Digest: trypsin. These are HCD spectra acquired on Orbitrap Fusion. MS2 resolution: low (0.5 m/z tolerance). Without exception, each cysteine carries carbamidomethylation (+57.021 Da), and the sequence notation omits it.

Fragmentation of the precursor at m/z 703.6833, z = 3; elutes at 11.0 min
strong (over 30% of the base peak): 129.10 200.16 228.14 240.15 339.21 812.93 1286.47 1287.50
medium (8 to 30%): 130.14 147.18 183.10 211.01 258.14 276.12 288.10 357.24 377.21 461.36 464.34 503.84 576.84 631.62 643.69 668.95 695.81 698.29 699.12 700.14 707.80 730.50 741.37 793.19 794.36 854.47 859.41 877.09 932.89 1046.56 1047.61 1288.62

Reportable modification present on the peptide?
Negative.

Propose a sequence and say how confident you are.
NLEKPIKPNSEEHEMGEK
Confidence in the match: 0.99

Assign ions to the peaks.
129.10 = y1-H2O, 147.18 = y1, 200.16 = a2, 228.14 = b2, 258.14 = y2-H2O, 276.12 = y2, 339.21 = b3-H2O, 357.24 = b3, 464.34 = y4, 643.69 = y11++, 707.80 = y12++, 730.50 = y6, 812.93 = y14++, 859.41 = y7, 877.09 = y15++, 1286.47 = y11, 1287.50 = y11 isotope

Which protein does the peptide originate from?
Maestro heat like repeat family member 2B (MROH2B, A0A8D1GKI3), residues 409 to 426; it is shared, with other genes numbering 1.

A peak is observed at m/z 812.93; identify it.
Ion y14++ is the peak at m/z 812.93: the last 14 residues (PIKPNSEEHEMGEK), charge 2+.

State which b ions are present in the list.
b2 and b3.